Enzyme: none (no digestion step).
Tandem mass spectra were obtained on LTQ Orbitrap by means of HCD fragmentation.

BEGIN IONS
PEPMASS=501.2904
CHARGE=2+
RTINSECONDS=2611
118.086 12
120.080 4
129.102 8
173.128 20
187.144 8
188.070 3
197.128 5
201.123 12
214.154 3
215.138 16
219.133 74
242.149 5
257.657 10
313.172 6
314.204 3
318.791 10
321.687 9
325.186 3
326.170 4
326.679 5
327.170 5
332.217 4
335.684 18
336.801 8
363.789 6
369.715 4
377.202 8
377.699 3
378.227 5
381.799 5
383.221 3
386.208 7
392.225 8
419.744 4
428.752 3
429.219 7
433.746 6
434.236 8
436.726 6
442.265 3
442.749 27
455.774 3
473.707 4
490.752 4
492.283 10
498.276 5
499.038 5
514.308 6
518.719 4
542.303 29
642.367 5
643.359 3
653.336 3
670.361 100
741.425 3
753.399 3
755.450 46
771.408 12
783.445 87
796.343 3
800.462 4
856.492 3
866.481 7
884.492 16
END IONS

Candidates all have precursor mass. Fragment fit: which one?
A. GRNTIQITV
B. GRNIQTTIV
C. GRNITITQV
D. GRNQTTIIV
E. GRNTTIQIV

Candidate A, GRNTIQITV. b and y ions matched to peaks: 11 for A, 8 for B, 4 for C, 5 for D and 7 for E.

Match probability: 0.98
Explained peaks:
118.09: y1
219.13: y2
332.22: y3
429.22: b4
542.30: b5
670.36: b6
335.68: b6(2+)
783.45: b7
392.23: b7(2+)
884.49: b8
442.75: b8(2+)
201.12: y2-H2O
314.20: y3-H2O
442.27: y4-H2O
653.34: b6-NH3
326.68: b6-H2O(2+)
327.17: b6-NH3(2+)
383.22: b7-H2O(2+)
866.48: b8-H2O
433.75: b8-H2O(2+)
434.24: b8-NH3(2+)
514.31: a5
642.37: a6
755.45: a7
856.49: a8
492.28: parent-H2O(2+)
187.14: int. TI-CO
197.13: int. TI-H2O
214.15: int. IQ-CO
215.14: int. TI
242.15: int. IQ